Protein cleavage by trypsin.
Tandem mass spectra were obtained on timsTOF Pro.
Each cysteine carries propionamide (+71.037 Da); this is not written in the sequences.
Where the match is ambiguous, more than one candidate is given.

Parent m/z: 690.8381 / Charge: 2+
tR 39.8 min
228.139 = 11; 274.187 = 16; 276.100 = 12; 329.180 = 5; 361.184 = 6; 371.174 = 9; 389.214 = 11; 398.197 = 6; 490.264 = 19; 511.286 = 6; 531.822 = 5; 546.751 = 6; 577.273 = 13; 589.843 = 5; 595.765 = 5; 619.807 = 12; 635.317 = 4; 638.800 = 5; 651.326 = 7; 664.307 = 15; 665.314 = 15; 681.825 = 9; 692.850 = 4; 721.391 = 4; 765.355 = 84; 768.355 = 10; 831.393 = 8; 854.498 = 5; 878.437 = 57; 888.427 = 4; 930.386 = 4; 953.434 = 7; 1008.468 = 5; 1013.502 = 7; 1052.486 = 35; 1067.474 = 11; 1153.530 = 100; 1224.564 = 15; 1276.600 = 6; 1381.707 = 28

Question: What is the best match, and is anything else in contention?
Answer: NITCITCTDVR
ID confidence: 0.99

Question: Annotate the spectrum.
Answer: y2+ at 274.187, internal TC at 276.100, b3+ at 329.180, y3+ at 389.214, y4+ at 490.264, y9++ at 577.273, y5+ at 664.307, p-H2O++ at 681.825, y6+ at 765.355, y7+ at 878.437, y8+ at 1052.486, y9+ at 1153.530

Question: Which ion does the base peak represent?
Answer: The ion at m/z 1153.530 is y9+, corresponding to the last 9 residues (TCITCTDVR), charge 1+.

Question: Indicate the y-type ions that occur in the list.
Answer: y2, y3, y4, y5, y6, y7, y8 and y9.

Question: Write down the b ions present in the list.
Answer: b3.

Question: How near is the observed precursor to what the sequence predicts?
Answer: That is an error of +5.7 ppm, since the calculated m/z is 690.8341.